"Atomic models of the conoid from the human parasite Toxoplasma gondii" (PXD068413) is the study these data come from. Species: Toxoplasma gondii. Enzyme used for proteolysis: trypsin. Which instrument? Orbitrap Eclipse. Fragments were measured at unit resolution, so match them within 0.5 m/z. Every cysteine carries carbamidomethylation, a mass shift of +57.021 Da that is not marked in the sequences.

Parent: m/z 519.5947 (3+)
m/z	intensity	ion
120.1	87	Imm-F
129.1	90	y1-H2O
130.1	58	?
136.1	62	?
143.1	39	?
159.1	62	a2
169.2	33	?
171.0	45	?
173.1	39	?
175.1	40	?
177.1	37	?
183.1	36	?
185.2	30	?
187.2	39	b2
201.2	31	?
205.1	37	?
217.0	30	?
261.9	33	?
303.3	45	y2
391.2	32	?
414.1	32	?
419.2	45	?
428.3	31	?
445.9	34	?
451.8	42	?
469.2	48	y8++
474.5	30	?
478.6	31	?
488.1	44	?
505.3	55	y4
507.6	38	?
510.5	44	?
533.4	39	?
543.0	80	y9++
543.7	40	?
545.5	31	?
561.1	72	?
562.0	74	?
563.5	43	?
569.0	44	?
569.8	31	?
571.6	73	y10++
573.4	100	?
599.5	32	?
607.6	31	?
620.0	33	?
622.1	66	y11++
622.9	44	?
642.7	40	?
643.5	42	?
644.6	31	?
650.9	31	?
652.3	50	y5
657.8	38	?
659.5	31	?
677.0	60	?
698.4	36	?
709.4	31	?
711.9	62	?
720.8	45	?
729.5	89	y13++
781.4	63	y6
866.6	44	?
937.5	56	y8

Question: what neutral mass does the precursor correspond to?
Applying (m/z − 1.00728) × 3 yields 1555.762 Da.

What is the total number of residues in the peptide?
The peptide is 14 residues long.

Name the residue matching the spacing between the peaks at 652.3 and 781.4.
Measured gap 129.1 versus residue mass 129.0: a match to glutamate (E).

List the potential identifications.
1. VSQTGFGVEFSDRK, 99%

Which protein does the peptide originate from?
Serine/threonine-protein phosphatase (TGME49_251850, S8GAA8), residues 35 to 48.

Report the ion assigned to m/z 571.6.
Ion y10++ is the peak at m/z 571.6: the last 10 residues (GFGVEFSDRK), charge 2+.

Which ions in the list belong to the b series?
b2.